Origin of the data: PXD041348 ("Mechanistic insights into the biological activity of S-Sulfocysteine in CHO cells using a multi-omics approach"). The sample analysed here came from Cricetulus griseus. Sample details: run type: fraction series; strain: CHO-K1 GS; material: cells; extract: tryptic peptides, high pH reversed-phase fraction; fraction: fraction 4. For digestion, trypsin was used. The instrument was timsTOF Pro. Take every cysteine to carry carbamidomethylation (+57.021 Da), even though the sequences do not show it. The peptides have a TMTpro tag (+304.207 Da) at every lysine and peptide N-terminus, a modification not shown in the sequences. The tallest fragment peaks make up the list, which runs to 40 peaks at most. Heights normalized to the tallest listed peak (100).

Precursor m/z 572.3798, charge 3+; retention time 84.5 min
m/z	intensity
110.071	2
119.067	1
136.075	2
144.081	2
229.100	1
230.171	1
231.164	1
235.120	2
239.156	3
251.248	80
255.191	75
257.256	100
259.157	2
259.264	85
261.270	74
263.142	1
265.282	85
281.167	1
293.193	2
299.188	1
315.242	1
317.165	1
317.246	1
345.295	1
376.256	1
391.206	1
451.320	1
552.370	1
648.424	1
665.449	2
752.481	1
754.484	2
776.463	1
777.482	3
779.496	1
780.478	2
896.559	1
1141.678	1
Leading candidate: AKEILTK, probability 90%
Mods: only the fixed ones | Theoretical neutral mass: 1714.1174 Da | Intensity explained: 1% | Bond coverage: 4 of 6 | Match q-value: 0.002 | Precursor neutral mass: 1714.118 Da
Assigned peaks:
- 376.256: b1
- 451.320: y1
- 552.370: y2
- 648.424: y3-NH3
- 665.449: y3